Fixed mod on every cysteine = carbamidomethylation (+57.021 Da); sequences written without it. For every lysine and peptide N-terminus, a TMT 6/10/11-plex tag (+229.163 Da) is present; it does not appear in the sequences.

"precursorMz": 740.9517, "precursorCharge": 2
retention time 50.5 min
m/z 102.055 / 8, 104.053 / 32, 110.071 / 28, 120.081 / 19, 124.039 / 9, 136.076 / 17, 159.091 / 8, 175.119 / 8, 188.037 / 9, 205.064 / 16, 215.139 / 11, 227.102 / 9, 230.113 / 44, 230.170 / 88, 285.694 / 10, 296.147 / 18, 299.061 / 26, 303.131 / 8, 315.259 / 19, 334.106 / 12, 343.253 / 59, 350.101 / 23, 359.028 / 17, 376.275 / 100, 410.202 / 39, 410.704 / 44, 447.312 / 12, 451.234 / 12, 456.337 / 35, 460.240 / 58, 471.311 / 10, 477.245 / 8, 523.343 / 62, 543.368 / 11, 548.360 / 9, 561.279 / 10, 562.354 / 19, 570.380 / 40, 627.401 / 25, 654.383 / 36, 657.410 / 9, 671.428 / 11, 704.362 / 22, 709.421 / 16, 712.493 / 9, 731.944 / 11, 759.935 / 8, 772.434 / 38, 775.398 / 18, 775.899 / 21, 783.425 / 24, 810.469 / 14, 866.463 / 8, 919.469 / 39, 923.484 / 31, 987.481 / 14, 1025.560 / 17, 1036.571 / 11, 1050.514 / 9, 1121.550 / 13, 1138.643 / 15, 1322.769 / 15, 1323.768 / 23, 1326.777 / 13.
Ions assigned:
m/z 376.28: y1+ +K
m/z 562.35: y2+ +W
m/z 709.42: y3+ +F
m/z 810.47: y4+ +T
m/z 1025.56: y6+ +SQ
m/z 1138.64: y7+ +L
m/z 343.25: b1+ +L
m/z 456.34: b2+ +L
m/z 543.37: b3+ +S
m/z 671.43: b4+ +Q
m/z 315.26: a1+
m/z 731.94: p-H2O++
m/z 120.08: F immonium
m/z 159.09: W immonium
m/z 230.17: intact tag
Assignment: LLSQTFWK (prob. 0.99)
Elemental formula: C66[13C]8H115N13[15N]2O16
Precursor error: +2.2 ppm
Bonds covered: 7 of 7
Precursor neutral mass: 1479.889 Da
Residues the ladder does not order: none
Likely interfering peptide: IAGVSDM(+15.99)MALGM(+15.99)EMFK/3 at m/z 741.04, with b3+ 471.31, y2+ 523.34, b4+ 570.38, y3+ 654.38, b5+ 657.41, b6+ 772.43, y4+ 783.43, b7+ 919.47, y6+ 987.48, b8+ 1050.51, b9+ 1121.55

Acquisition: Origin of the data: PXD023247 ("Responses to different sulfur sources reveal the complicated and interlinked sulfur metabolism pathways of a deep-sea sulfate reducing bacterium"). This one is from Oceanidesulfovibrio marinus. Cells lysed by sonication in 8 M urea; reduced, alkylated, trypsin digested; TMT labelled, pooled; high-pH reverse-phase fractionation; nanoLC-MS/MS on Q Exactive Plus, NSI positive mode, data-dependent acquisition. Sample conditions: run type: fraction series; strain: CS1; material: cells. The digestion used trypsin. Fragment spectra were generated by HCD and measured on Q Exactive Plus.